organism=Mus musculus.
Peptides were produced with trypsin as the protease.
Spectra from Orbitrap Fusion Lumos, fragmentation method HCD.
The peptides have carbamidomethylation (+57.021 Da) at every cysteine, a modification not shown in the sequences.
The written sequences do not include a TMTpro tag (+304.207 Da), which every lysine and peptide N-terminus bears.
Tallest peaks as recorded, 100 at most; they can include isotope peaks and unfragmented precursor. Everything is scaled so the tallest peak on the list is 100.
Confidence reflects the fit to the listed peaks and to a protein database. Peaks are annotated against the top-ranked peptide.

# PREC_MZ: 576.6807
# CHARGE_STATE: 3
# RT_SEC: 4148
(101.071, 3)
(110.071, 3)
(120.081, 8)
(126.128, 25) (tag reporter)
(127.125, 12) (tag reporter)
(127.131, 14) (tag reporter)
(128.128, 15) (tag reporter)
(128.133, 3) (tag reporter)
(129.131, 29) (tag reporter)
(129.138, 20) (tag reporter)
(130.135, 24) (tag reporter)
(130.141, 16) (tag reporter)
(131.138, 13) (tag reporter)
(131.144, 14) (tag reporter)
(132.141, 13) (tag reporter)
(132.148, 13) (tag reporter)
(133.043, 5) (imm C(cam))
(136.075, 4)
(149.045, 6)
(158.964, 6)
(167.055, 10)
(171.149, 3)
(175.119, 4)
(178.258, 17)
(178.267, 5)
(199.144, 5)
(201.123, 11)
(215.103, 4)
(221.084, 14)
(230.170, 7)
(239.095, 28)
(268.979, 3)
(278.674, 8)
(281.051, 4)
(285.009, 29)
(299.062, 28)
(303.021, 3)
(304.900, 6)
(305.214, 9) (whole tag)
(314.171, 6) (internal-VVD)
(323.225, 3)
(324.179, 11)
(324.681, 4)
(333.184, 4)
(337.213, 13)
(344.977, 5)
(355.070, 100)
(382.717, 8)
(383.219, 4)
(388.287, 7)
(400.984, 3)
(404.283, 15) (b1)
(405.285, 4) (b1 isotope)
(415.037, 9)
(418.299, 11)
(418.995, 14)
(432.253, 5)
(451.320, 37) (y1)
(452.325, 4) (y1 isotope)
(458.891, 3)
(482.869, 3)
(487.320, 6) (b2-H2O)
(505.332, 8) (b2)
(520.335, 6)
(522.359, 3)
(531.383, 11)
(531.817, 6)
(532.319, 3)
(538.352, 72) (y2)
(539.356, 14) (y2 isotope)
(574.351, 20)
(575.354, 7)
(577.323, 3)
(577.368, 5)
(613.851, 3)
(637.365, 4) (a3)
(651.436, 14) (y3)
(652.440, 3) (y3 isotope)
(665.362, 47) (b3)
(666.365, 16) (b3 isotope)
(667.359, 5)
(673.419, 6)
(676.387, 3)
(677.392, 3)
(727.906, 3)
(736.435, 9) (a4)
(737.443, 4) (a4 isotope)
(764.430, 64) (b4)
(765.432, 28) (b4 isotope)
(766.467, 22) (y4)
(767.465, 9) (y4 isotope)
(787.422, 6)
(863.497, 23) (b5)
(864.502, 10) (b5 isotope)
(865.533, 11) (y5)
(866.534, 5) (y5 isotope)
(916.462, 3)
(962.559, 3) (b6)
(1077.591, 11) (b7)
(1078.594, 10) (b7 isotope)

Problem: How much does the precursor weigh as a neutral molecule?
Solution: M = (m/z − 1.00728) × 3 = 1727.020 Da.

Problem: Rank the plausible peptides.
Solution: VTCVVVDISK
Est. probability: 0.99

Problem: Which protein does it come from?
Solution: Ig gamma-1 chain C region, membrane-bound form (Ighg1, P01869), residues 136 to 145 (shared; other genes: 4).

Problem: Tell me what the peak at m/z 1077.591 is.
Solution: Identity of m/z 1077.591: b7 - the first 7 residues (VTCVVVD), charge 1+.